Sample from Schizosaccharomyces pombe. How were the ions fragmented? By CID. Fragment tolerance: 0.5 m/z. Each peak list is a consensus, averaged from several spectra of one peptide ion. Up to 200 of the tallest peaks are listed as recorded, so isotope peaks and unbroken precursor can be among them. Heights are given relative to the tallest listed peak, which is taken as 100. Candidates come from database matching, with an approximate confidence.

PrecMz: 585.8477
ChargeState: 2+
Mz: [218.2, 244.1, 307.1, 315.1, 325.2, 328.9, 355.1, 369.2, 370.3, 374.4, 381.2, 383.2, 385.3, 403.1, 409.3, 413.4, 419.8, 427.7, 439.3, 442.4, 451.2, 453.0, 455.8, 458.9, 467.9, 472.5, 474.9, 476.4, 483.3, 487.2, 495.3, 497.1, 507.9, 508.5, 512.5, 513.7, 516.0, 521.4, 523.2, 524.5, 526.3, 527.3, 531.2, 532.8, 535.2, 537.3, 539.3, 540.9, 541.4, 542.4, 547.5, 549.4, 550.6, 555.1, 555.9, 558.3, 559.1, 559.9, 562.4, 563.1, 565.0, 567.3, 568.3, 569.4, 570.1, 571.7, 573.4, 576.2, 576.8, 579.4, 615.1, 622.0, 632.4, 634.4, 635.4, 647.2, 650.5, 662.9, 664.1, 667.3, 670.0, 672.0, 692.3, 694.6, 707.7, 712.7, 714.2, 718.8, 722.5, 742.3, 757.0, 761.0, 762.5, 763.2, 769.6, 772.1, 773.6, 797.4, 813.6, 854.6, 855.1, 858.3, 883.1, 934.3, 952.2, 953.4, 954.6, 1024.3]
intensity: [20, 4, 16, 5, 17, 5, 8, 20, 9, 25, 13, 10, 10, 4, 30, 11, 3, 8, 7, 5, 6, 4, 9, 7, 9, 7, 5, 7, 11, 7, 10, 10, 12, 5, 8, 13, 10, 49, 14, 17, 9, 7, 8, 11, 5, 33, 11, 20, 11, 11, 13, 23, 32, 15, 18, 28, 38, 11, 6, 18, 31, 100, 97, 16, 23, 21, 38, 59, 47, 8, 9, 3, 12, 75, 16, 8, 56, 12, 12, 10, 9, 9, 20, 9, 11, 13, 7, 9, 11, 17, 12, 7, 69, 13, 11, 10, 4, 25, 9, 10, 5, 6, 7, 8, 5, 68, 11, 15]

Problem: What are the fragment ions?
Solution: 218.2 y2+; 374.4 y4+; 521.4 y5+; 634.4 y6+; 762.5 y7+; 409.3 b4+; 537.3 b5+; 650.5 b6+; 854.6 b8+; 632.4 b6-H2O+; 576.8 p-H2O++; 635.4 y6+ M+1

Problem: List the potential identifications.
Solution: E(-18.01)LALQIFGVAK (confidence 0.99)